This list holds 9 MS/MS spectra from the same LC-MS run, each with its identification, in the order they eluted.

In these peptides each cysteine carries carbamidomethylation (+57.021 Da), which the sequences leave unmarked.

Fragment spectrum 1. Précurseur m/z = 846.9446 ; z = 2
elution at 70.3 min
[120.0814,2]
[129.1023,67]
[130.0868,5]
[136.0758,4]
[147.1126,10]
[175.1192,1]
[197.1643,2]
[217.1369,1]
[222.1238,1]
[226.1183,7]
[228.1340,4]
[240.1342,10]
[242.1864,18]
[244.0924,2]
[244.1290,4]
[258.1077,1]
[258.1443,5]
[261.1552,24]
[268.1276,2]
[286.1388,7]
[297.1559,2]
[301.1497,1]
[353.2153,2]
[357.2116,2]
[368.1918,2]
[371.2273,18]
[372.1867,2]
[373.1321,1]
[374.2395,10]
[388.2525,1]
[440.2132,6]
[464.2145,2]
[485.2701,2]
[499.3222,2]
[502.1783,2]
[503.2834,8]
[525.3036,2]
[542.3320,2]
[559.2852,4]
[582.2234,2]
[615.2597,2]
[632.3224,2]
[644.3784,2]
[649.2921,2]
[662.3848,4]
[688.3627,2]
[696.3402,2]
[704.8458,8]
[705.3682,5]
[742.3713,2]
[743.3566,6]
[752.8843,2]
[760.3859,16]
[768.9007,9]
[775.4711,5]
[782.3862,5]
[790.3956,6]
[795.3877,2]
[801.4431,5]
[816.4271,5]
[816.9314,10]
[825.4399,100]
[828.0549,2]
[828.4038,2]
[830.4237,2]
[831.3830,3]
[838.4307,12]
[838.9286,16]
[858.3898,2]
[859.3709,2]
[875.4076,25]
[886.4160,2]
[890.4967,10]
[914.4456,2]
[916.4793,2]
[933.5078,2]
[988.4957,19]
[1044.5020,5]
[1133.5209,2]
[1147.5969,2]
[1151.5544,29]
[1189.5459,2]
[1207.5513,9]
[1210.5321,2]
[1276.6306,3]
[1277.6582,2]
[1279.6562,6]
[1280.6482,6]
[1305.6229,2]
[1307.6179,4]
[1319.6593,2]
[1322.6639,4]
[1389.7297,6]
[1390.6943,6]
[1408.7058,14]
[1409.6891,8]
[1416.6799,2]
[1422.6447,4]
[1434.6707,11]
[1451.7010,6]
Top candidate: (carb)-IKEKYIDQEELNK, 0.95
Precursor error: +1.0 ppm
Assignments:
- 129.1023: a1
- 130.0868: y1-NH3
- 136.0758: immonium Y
- 147.1126: y1
- 228.1340: int(LN)
- 240.1342: int(KE-H2O)
- 244.0924: int(DQ)
- 244.1290: y2-NH3
- 258.1077: int(QE)
- 258.1443: int(KE)
- 261.1552: y2
- 357.2116: y3-NH3
- 372.1867: y6-NH3²⁺
- 374.2395: y3
- 485.2701: y4-H2O
- 502.1783: int(DQEE)
- 503.2834: y4
- 525.3036: b4-NH3
- 542.3320: b4
- 632.3224: y5
- 688.3627: b5-NH3
- 696.3402: y11-NH3²⁺
- 704.8458: y11²⁺
- 742.3713: y6-H2O
- 743.3566: y6-NH3
- 760.3859: y6
- 768.9007: y12²⁺
- 801.4431: b6-NH3
- 838.4307: precursor-NH3²⁺
- 838.9286: precursor-NH3²⁺ M+1
- 858.3898: y7-NH3
- 875.4076: y7
- 916.4793: b7-NH3
- 933.5078: b7
- 988.4957: y8
- 1151.5544: y9
- 1279.6562: y10
- 1319.6593: b10
- 1390.6943: y11-H2O
- 1408.7058: y11

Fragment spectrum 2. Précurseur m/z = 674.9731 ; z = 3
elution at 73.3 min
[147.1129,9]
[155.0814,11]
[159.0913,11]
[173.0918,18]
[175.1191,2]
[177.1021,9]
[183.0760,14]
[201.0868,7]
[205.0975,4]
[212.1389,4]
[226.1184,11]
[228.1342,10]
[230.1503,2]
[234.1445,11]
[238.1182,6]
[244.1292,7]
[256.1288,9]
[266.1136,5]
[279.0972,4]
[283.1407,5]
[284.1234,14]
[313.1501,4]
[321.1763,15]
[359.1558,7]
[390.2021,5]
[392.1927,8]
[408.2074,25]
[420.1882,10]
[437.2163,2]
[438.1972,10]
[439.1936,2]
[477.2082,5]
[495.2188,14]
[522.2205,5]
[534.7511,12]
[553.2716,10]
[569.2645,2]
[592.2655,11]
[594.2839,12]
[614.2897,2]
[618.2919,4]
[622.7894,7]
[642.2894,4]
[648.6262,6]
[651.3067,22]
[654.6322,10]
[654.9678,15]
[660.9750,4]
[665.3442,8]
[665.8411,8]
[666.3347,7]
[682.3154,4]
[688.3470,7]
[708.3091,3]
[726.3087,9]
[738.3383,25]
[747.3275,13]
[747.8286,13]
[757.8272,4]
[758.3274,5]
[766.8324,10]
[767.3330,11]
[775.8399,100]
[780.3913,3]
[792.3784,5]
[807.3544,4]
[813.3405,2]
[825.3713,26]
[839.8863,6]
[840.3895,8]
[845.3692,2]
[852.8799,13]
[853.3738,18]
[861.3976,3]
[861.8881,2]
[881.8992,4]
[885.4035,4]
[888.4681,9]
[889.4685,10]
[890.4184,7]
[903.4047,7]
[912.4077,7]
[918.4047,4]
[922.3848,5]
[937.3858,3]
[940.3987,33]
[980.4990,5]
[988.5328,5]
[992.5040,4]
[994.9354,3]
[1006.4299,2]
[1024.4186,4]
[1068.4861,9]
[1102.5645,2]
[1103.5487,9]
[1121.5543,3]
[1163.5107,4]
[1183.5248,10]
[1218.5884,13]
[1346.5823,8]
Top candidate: (carb)-EATKGFYDKDSSGWSSSK, 0.85 or EATK(carb)GFYDKDSSGWSSSK, 0.15
Localization is not certain.
Precursor error: +0.4 ppm
Assignments for the leading candidate:
- 147.1129: y1
- 155.0814: int(AT-H2O)
- 159.0913: immonium W
- 173.0918: int(AT)
- 177.1021: int(GF-CO)
- 205.0975: int(GF)
- 212.1389: int(TK-H2O)
- 230.1503: int(TK)
- 234.1445: y2
- 244.1292: int(DK)
- 279.0972: int(YD)
- 321.1763: y3
- 359.1558: int(DKD)
- 390.2021: y4-H2O
- 408.2074: y4
- 522.2205: int(YDKD)
- 534.7511: y10²⁺
- 592.2655: y11²⁺
- 594.2839: y5
- 651.3067: y6
- 738.3383: y7
- 747.3275: y13²⁺
- 747.8286: y13²⁺ M+1
- 766.8324: y14-H2O²⁺
- 767.3330: y14-NH3²⁺
- 775.8399: y14²⁺
- 807.3544: y8-H2O
- 825.3713: y8
- 839.8863: y15²⁺
- 840.3895: b7
- 881.8992: y16-NH3²⁺
- 890.4184: y16²⁺
- 922.3848: y9-H2O
- 940.3987: y9
- 1068.4861: y10
- 1183.5248: y11
- 1346.5823: y12

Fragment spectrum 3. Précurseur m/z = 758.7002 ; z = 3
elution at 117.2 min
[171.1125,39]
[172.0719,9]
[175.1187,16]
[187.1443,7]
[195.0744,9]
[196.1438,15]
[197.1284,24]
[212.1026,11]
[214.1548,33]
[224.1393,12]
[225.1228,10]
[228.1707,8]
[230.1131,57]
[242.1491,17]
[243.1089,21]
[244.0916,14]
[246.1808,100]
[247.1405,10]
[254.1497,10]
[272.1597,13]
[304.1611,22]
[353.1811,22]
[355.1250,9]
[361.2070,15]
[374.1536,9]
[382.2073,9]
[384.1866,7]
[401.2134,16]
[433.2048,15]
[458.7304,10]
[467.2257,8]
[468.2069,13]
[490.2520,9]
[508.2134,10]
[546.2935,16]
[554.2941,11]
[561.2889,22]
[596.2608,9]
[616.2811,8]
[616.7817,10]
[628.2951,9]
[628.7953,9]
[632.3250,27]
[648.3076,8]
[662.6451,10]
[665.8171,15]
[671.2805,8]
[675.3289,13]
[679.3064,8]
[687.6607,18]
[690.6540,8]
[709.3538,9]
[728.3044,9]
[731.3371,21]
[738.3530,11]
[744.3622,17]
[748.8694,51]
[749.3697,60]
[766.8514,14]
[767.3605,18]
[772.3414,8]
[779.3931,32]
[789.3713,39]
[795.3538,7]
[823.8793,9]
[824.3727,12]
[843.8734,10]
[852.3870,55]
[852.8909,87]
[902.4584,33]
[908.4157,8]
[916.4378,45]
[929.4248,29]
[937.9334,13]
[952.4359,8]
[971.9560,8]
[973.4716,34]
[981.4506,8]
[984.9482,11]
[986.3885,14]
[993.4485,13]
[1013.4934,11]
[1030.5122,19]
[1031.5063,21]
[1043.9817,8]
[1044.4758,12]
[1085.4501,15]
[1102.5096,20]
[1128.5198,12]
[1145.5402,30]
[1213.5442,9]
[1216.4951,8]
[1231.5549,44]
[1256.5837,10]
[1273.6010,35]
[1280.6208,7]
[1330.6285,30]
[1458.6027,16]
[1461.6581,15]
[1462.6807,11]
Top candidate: AVTQK(carb)GNAMVEEGHFAAEDVK, 0.99
Precursor error: +1.8 ppm
Assignments:
- 171.1125: b2
- 228.1707: y2-H2O
- 243.1089: int(GNA)
- 246.1808: y2
- 254.1497: b3-H2O
- 272.1597: b3
- 361.2070: y3
- 382.2073: b4-H2O
- 401.2134: int(TQK(carb))
- 458.7304: y8²⁺
- 490.2520: y4
- 554.2941: b5-NH3
- 561.2889: y5
- 616.2811: y11²⁺
- 616.7817: y11²⁺ M+1
- 632.3250: y6
- 665.8171: y12²⁺
- 731.3371: y13²⁺
- 766.8514: y14²⁺
- 779.3931: y7
- 823.8793: y15²⁺
- 843.8734: y16-NH3²⁺
- 852.3870: y16²⁺
- 852.8909: y16²⁺ M+1
- 929.4248: y17-NH3²⁺
- 937.9334: y17²⁺
- 973.4716: y9
- 993.4485: y18-NH3²⁺
- 1043.9817: y19-NH3²⁺
- 1044.4758: y19-NH3²⁺ M+1
- 1102.5096: y10
- 1213.5442: y11-H2O
- 1231.5549: y11
- 1330.6285: y12
- 1461.6581: y13
Probable second peptide in the scan: QIQDQLNELEER (2+, m/z 757.88): y1 175.1187, b2 242.1491, y2 304.1611, y3 433.2048, y5 675.3289, y6 789.3713, y7 902.4584, y8 1030.5122, y9 1145.5402, y10 1273.6010

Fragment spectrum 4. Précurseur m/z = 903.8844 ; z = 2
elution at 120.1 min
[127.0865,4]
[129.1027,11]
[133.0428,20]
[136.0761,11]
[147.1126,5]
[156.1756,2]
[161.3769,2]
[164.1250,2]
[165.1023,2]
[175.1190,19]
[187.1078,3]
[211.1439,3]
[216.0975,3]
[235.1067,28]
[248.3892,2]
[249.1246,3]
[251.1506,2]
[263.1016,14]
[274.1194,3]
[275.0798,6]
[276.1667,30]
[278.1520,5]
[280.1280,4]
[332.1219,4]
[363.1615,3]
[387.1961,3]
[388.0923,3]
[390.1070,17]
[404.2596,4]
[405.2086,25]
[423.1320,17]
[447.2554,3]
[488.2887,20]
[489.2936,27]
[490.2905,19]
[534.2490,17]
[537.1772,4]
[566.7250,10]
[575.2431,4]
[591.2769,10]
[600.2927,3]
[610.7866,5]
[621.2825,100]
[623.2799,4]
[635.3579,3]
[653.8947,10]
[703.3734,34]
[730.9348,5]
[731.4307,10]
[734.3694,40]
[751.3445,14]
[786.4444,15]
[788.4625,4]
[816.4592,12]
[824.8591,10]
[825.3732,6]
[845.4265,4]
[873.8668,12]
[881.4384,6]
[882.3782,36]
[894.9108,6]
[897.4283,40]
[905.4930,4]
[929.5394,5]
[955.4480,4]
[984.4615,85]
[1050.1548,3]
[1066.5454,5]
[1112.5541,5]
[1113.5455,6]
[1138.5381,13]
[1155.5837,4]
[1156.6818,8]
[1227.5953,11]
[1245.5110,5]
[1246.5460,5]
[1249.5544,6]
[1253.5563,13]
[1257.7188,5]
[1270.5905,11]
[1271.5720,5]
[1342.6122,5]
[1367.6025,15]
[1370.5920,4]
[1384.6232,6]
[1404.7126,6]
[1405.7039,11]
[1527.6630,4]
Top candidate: DFCNDK(carb)SYISEETR, 0.95
Precursor error: +0.9 ppm
Assignments:
- 133.0428: immonium C(cam)
- 136.0761: immonium Y
- 175.1190: y1
- 235.1067: a2
- 263.1016: b2
- 275.0798: int(CN)
- 276.1667: y2
- 387.1961: y3-H2O
- 390.1070: int(CND)
- 405.2086: y3
- 423.1320: b3
- 534.2490: y4
- 537.1772: b4
- 621.2825: y5
- 734.3694: y6
- 897.4283: y7
- 984.4615: y8
- 1138.5381: y9-NH3
- 1253.5563: y10-NH3
- 1270.5905: y10
- 1367.6025: y11-NH3
- 1384.6232: y11

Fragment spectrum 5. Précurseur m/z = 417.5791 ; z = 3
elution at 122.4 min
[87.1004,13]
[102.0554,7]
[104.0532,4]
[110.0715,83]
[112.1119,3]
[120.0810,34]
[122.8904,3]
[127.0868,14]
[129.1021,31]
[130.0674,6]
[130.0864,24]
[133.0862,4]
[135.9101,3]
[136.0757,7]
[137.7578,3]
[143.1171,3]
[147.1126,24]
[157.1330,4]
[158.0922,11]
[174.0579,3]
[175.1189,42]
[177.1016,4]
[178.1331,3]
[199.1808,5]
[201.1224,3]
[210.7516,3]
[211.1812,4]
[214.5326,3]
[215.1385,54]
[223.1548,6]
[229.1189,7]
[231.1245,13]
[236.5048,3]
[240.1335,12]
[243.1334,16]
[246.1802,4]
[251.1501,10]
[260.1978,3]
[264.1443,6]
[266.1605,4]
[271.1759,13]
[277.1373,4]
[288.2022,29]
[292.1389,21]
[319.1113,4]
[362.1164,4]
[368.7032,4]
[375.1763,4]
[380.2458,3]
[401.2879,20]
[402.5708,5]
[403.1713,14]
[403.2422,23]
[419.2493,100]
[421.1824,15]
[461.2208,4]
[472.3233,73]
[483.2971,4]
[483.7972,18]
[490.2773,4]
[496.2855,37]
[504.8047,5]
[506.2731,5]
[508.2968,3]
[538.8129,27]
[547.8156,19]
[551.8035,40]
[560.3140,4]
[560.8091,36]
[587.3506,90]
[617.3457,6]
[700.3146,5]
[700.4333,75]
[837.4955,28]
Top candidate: (carb)-LEKHLDALLR, 0.99
Precursor error: +1.0 ppm
Assignments:
- 102.0554: immonium E
- 110.0715: immonium H
- 129.1021: a1
- 158.0922: y1-NH3
- 175.1189: y1
- 201.1224: int(LD-CO)
- 223.1548: int(HL-CO)
- 229.1189: int(LD)
- 251.1501: int(HL)
- 266.1605: int(KH)
- 271.1759: y2-NH3
- 288.2022: y2
- 401.2879: y3
- 419.2493: y7²⁺
- 472.3233: y4
- 483.2971: y8²⁺
- 538.8129: b9²⁺
- 547.8156: y9²⁺
- 587.3506: y5
- 700.4333: y6
- 837.4955: y7

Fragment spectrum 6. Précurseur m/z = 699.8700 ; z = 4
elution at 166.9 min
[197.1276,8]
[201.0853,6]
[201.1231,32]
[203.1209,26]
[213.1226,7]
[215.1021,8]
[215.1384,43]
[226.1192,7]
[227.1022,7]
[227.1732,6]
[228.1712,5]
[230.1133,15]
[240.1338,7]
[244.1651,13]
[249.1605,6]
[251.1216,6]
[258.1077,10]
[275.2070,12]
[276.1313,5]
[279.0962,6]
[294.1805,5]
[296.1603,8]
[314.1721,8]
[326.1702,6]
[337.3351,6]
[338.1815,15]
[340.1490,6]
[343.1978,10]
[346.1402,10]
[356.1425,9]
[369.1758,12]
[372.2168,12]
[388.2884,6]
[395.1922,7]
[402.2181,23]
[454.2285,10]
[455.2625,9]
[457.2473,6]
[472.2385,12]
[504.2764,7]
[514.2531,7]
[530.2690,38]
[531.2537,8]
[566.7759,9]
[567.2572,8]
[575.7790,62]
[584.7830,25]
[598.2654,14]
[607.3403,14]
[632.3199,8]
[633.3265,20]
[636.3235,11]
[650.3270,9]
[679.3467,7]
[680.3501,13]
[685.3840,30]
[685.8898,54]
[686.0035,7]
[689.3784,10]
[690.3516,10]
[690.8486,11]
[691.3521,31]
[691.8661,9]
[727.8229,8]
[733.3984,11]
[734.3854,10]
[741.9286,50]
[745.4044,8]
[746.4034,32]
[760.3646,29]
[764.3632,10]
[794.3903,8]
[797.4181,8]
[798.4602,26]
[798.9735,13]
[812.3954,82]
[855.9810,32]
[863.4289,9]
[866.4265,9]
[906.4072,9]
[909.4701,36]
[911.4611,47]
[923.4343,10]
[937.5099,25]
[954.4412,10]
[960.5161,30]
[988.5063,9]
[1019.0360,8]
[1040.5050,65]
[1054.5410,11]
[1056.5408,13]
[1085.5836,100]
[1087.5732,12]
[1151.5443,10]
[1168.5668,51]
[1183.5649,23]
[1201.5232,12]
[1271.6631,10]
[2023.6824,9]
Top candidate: (carb)-MVKETQYYDILGVKPSASPEEIKK, 0.99
Precursor error: +3.3 ppm
Assignments:
- 275.2070: y2
- 356.1425: int(PEE)
- 372.2168: y6²⁺
- 388.2884: y3
- 402.2181: b3
- 531.2537: b4
- 607.3403: y11²⁺
- 685.3840: y13²⁺
- 741.9286: y14²⁺
- 760.3646: b6
- 798.4602: y15²⁺
- 855.9810: y16²⁺
- 906.4072: b7-NH3
- 923.4343: b7
- 937.5099: y17²⁺
- 1019.0360: y18²⁺
- 1085.5836: y10
- 1201.5232: b9

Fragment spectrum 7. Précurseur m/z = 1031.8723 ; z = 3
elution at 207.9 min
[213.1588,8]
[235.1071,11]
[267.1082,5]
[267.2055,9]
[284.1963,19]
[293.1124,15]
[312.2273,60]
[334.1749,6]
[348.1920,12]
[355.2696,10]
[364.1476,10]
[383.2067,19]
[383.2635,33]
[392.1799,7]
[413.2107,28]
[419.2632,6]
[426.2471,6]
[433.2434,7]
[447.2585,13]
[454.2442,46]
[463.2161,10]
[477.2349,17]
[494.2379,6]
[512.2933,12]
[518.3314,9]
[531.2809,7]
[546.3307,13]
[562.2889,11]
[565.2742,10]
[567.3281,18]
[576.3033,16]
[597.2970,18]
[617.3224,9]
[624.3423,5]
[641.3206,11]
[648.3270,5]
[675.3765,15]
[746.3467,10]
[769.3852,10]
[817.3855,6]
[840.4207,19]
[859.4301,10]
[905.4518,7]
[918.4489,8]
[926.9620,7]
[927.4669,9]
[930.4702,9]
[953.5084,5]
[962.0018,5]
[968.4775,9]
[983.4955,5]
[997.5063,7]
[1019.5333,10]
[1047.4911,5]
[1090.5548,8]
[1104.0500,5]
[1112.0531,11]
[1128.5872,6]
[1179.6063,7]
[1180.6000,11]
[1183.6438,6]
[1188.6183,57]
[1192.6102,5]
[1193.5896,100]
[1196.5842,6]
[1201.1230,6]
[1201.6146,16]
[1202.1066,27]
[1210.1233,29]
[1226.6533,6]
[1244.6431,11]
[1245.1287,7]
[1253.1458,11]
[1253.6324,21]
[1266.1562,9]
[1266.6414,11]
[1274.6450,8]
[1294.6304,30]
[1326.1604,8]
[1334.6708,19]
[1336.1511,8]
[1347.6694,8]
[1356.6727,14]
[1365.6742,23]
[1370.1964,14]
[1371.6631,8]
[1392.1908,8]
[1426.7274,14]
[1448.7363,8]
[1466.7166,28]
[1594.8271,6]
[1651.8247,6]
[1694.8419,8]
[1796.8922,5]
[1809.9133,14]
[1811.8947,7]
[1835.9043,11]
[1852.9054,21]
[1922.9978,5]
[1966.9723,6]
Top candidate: (carb)-VVLAYEPVWAIGTGKTATPQQAQEVHEK, 0.98
Precursor error: +0.6 ppm
Assignments:
- 284.1963: int(VLA)
- 348.1920: int(LAY)
- 364.1476: int(AYE)
- 383.2067: int(PVW)
- 413.2107: y3
- 447.2585: int(VLAY)
- 454.2442: int(PVWA)
- 477.2349: int(LAYE)
- 494.2379: int(QEVH)
- 567.3281: int(PVWAI)
- 597.2970: y10²⁺
- 641.3206: y5
- 769.3852: y6
- 840.4207: y7
- 905.4518: y17²⁺
- 962.0018: y18²⁺
- 968.4775: y8
- 997.5063: y19²⁺
- 1090.5548: y20²⁺
- 1179.6063: y22-H2O²⁺
- 1188.6183: y22²⁺
- 1193.5896: y10
- 1244.6431: y23-NH3²⁺
- 1253.1458: y23²⁺
- 1294.6304: y11
- 1326.1604: y24-NH3²⁺
- 1334.6708: y24²⁺
- 1347.6694: y12-H2O
- 1365.6742: y12
- 1370.1964: y25²⁺
- 1426.7274: y26²⁺
- 1448.7363: y13-H2O
- 1466.7166: y13
- 1594.8271: y14
- 1651.8247: y15
- 1809.9133: y17
- 1922.9978: y18

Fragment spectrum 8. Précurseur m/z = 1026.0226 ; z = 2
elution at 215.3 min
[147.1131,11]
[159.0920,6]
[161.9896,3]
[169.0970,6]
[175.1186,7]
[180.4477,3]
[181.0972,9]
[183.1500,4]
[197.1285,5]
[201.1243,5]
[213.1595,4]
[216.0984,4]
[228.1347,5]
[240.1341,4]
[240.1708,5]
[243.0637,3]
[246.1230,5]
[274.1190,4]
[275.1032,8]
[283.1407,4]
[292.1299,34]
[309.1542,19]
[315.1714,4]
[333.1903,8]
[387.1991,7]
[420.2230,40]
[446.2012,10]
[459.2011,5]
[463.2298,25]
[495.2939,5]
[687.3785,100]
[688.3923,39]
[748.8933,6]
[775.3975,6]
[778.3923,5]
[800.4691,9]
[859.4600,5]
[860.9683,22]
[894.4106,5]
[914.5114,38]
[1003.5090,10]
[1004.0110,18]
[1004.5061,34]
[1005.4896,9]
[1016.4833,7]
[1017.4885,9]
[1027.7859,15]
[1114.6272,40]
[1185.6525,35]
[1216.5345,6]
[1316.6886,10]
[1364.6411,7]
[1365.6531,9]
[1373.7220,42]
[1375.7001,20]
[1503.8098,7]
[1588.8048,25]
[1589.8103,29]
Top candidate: YQK(carb)SQGMASLNLPAVSWK, 0.85 or (carb)-YQKSQGMASLNLPAVSWK, 0.15
Localization is not certain.
Precursor error: +0.0 ppm
Assignments for the leading candidate:
- 147.1131: y1
- 159.0920: immonium W
- 169.0970: int(PA)
- 201.1243: int(SL)
- 216.0984: int(SQ)
- 228.1347: int(LN)
- 274.1190: b2-H2O
- 275.1032: b2-NH3
- 292.1299: b2
- 333.1903: y2
- 387.1991: int(QK(carb)S)
- 420.2230: y3
- 446.2012: b3-NH3
- 463.2298: b3
- 687.3785: y6
- 800.4691: y7
- 914.5114: y8
- 1114.6272: y10
- 1185.6525: y11
- 1316.6886: y12
- 1364.6411: b12
- 1365.6531: b12 M+1
- 1373.7220: y13
- 1588.8048: y15
- 1589.8103: y15 M+1

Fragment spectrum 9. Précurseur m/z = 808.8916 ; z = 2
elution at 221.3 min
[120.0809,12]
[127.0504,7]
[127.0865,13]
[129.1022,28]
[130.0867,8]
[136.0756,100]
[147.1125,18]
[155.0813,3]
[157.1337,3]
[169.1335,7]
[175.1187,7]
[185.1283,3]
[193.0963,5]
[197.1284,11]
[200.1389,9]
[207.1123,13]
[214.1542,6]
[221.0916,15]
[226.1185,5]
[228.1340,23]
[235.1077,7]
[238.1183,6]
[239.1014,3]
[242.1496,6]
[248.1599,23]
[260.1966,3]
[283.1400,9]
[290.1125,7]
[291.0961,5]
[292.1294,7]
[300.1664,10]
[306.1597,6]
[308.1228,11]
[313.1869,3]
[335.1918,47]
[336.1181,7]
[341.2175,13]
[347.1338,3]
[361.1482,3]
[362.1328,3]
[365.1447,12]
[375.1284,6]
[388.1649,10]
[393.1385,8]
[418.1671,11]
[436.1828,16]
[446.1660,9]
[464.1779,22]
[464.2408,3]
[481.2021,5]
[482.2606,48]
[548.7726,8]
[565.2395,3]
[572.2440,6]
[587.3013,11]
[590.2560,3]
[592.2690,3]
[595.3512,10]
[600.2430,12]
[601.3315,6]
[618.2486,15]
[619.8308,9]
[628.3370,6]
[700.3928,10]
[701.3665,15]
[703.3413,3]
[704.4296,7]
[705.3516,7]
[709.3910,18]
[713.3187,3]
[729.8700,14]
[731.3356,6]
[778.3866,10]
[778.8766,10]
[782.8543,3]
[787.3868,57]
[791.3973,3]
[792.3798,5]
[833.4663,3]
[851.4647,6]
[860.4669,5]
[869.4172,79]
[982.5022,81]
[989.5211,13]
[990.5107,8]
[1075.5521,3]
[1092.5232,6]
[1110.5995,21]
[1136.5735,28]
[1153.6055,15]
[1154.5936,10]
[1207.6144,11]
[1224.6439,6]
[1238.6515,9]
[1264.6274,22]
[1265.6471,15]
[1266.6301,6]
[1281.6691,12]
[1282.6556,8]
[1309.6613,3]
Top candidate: N(deam)GYGAK(carb)LCNIFSTK, 0.99
Precursor error: +1.4 ppm
Assignments:
- 120.0809: immonium F
- 129.1022: y1-H2O
- 130.0867: y1-NH3
- 136.0756: immonium Y
- 147.1125: y1
- 193.0963: int(GY-CO)
- 200.1389: int(NI-CO)
- 207.1123: int(FS-CO)
- 221.0916: int(GY)
- 228.1340: int(NI)
- 235.1077: int(FS)
- 248.1599: y2
- 292.1294: int(YGA)
- 300.1664: int(GAK(carb))
- 308.1228: a3
- 335.1918: y3
- 336.1181: b3
- 365.1447: a4
- 375.1284: b4-H2O
- 388.1649: int(LCN)
- 393.1385: b4
- 436.1828: a5
- 446.1660: b5-H2O
- 464.1779: b5
- 482.2606: y4
- 595.3512: y5
- 618.2486: b6-NH3
- 709.3910: y6
- 731.3356: b7-NH3
- 869.4172: y7
- 982.5022: y8
- 1136.5735: y9-NH3
- 1153.6055: y9
- 1207.6144: y10-NH3
- 1224.6439: y10
- 1264.6274: y11-NH3
- 1281.6691: y11

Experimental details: Sample organism: Homo sapiens. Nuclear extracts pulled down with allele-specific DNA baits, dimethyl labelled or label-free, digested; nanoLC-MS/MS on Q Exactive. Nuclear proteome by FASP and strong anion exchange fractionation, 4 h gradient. Recorded for this sample: strain: LoVo. The enzyme used for digestion was trypsin. Which fragmentation method? HCD.